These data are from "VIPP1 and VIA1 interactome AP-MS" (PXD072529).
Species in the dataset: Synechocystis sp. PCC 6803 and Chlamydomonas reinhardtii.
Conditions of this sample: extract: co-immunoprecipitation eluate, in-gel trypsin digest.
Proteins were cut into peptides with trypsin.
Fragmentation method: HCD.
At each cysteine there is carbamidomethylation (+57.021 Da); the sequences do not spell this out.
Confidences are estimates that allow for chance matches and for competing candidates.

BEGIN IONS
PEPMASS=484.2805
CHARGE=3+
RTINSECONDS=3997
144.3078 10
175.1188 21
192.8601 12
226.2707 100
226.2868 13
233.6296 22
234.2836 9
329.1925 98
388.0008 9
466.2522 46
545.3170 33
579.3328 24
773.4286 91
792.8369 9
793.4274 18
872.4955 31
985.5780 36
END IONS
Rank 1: RQFIIDVLHPGR (secure)
PTMs: none; Theoretical neutral mass: 1449.8205 Da; Explained intensity: 72%; Bonds covered: 7 of 11; Protein match: 40S ribosomal protein S24 (CHLRE_10g456200v5, A8I0I1); Position in protein: 22-33; Residues whose order the peaks leave open: R1-I4, P10-G11
Annotation:
ion	m/z
y1	175.12
y4++	233.63
y3	329.19
y4	466.25
b4	545.32
y5	579.33
b6	773.43
y7	793.43
b7	872.50
b8	985.58